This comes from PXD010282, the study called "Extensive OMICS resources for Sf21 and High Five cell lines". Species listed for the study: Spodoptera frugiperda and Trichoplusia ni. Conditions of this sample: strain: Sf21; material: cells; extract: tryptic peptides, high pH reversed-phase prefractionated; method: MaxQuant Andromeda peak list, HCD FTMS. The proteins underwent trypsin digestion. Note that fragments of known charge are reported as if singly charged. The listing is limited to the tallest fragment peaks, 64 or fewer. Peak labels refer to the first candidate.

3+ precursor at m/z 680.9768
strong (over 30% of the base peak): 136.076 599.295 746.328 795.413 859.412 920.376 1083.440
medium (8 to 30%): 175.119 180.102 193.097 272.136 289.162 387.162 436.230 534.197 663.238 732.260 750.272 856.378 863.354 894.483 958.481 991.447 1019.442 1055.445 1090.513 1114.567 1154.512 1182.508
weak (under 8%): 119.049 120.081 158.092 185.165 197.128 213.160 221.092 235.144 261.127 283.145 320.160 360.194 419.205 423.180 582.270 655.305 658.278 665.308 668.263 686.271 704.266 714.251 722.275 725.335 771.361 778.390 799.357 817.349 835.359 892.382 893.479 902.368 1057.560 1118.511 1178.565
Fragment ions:
175.119 y1
289.162 y2
436.230 y3
599.295 y4
746.328 y5
859.412 y6
958.481 y7
1178.565 y9
272.136 b2
387.162 b3
534.197 b4
663.238 b5
750.272 b6
863.354 b7
920.376 b8
1083.440 b9
1182.508 b10
158.092 y1-NH3
419.205 y3-NH3
582.270 y4-NH3
795.413 y6-CH4SO
894.483 y7-CH4SO
1114.567 y9-CH4SO
686.271 b6-CH4SO
732.260 b6-H2O
799.357 b7-CH4SO
423.180 b7-H2O^2
856.378 b8-CH4SO
902.368 b8-H2O
1019.442 b9-CH4SO
1118.511 b10-CH4SO
722.275 a6
835.359 a7
892.382 a8
1055.445 a9
1154.512 a10
185.165 internal VL-CO
193.097 internal GY-CO
213.160 internal VL
221.092 internal GY
261.127 internal LM(ox)
320.160 internal GYV
360.194 internal VLM(ox)
120.081 imm F
136.076 imm Y
Best match: RDDM(ox)ESLGYVLM(ox)YFNR (almost certain, 99%)
PTMs: oxidation on M4 and oxidation on M12 | Molecular formula: C88H133N23O29S2 | Theoretical neutral mass: 2039.9081 Da | Intensity explained: 88% | Measured neutral mass: 2039.909 Da